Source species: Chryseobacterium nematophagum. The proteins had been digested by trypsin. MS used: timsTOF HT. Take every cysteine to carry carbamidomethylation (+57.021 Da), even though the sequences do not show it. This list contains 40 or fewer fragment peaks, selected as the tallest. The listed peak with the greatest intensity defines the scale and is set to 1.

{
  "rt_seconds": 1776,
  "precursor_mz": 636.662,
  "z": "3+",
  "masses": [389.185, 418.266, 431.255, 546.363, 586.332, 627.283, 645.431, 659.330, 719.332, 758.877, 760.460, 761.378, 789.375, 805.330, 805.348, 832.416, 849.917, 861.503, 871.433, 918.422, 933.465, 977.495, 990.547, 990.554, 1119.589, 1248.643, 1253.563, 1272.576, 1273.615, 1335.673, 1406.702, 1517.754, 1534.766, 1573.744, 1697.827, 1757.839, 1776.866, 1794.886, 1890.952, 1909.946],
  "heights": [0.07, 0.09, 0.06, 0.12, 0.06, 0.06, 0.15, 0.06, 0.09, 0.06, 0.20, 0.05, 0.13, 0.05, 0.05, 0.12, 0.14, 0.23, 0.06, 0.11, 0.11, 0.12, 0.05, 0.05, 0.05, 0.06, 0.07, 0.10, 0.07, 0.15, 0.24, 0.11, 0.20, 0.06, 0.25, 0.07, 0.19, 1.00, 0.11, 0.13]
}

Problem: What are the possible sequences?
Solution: IPYQASEEETDVKTLGK
Chance of being right: 0.99
Alternative assignments: n/a

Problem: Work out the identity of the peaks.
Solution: 418.266 (y4); 546.363 (y5); 645.431 (y6); 760.460 (y7); 861.503 (y8); 431.255 (y8²⁺); 990.547 (y9); 1119.589 (y10); 1248.643 (y11); 1335.673 (y12); 1406.702 (y13); 1534.766 (y14); 1697.827 (y15); 1794.886 (y16); 789.375 (b7); 918.422 (b8); 659.330 (y12-H2O²⁺); 1517.754 (y14-NH3); 758.877 (y14-H2O²⁺); 1776.866 (y16-H2O); 1573.744 (b14-H2O); 389.185 (int PYQ)

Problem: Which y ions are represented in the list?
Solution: y4, y5, y6, y7, y8, y9, y10, y11, y12, y13, y14, y15 and y16.

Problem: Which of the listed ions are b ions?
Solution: b7 and b8.

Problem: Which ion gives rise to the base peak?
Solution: At m/z 1794.886: y16, corresponding to the last 16 residues (PYQASEEETDVKTLGK), charge 1+.